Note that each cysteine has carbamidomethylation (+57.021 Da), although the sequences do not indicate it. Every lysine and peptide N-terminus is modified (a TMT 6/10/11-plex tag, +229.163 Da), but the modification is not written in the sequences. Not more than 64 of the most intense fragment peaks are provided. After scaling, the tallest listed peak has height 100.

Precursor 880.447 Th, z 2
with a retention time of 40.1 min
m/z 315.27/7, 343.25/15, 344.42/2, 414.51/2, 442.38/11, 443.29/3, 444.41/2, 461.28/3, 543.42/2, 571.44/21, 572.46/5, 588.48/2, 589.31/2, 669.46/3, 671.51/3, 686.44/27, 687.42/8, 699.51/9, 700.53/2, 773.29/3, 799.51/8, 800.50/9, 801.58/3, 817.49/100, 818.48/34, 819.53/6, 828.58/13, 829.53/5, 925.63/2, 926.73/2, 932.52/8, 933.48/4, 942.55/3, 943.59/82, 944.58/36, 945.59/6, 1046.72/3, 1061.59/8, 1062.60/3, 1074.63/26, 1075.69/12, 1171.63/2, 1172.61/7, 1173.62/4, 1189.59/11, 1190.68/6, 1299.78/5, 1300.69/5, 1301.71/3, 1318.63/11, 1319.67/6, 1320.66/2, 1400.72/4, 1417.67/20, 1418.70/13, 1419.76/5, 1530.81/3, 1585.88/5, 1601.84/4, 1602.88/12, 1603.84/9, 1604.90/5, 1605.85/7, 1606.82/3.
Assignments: {"461.28": "y4", "589.31": "y5", "686.44": "y6", "817.49": "y7", "932.52": "y8", "1061.59": "y9", "1189.59": "y10", "1318.63": "y11", "1417.67": "y12", "442.38": "b2", "571.44": "b3", "699.51": "b4", "828.58": "b5", "943.59": "b6", "1074.63": "b7", "1299.78": "b9", "1585.88": "b12", "669.46": "y6-NH3", "799.51": "y7-H2O", "1172.61": "y10-NH3", "925.63": "b6-H2O", "315.27": "a1", "414.51": "a2", "543.42": "a3", "671.51": "a4", "800.50": "a5", "343.25": "b1 or y3-NH3", "572.46": "b3 iso1", "687.42": "y6 iso1", "700.53": "b4 iso1", "818.48": "y7 iso1", "829.53": "b5 iso1", "933.48": "y8 iso1", "944.58": "b6 iso1", "1062.60": "y9 iso1", "1075.69": "b7 iso1", "1173.62": "y10-NH3 iso1", "1190.68": "y10 iso1", "1319.67": "y11 iso1", "1418.70": "y12 iso1"}
Possible identities:
* IVEQEDMPQTGQR (confident, 99%)
Share of listed intensity explained: 85%; Cleavages seen: 10 of 12; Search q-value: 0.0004; Neutral mass: 1758.879 Da; Order not fixed by the main ion series: T10-Q12

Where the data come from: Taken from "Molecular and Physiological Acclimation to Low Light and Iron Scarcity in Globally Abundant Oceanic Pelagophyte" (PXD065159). The analysed material came from Pelagomonas calceolata. Conditions of this sample: strain: CCMP1756; material: cells; medium: Aquil synthetic seawater; mixed conditions: iron replete, deplete and resupply at high and low light, day and night, plus pooled reference; fraction: 9. Proteins were cut into peptides with trypsin. Instrument: LTQ Orbitrap Velos (fragmentation by CID). Low-resolution MS/MS; allow 0.5 m/z on fragment masses.